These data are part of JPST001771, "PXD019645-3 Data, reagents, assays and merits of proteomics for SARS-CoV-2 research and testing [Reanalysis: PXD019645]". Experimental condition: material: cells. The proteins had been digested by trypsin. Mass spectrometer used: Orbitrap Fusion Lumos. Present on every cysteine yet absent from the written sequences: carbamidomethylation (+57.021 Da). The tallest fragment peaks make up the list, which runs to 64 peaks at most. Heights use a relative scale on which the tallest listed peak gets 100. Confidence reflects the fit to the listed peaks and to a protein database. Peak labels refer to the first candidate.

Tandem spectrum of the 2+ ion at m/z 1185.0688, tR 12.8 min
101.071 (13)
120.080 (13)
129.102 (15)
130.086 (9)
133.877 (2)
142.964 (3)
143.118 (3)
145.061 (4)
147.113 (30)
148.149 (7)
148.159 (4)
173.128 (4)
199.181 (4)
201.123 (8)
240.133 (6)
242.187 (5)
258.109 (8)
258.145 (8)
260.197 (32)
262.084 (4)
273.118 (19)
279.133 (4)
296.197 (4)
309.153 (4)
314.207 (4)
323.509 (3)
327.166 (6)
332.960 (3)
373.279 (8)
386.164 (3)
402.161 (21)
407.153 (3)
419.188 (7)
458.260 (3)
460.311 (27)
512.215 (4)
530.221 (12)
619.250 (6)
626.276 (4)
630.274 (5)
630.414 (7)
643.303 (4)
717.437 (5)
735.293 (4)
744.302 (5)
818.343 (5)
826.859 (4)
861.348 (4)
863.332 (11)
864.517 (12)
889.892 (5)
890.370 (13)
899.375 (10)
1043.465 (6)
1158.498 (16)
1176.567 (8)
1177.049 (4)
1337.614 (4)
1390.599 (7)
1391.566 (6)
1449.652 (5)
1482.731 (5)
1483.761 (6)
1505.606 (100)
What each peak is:
147.113 y1
260.197 y2
373.279 y3
460.311 y4
630.414 y6
717.437 y7
864.517 y8
145.061 b2
273.118 b3
402.161 b4
530.221 b5
643.303 b6
1043.465 b9
1158.498 b10
630.274 b11 2+
1390.599 b12
1505.606 b13
826.859 b14 2+
129.102 y1-H2O
130.086 y1-NH3
242.187 y2-H2O
512.215 b5-H2O
626.276 b6-NH3
744.302 b13-H2O 2+
818.343 b14-NH3 2+
861.348 b15-H2O 2+
890.370 b16-NH3 2+
1176.567 prec-NH3 2+
173.128 LS-CO internal
201.123 LS internal
240.133 SGL-H2O internal
258.109 QE internal
258.145 SGL internal
296.197 LSL-H2O internal
314.207 LSL internal
386.164 QEQ internal
407.153 DFSG internal
101.071 Imm-Q
120.080 Imm-F
Sequence: SGQEQIEDRDTMDFSGLSLIK
Probability correct: 0.99
Modified residues: none
Chemical formula: C99H161N27O38S
Calculated monoisotopic mass: 2368.1217 Da
Explained intensity: 79%
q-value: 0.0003
Measured neutral mass: 2368.123 Da
Stretches of unproven order: S1-G2, E7-R9, G16-L17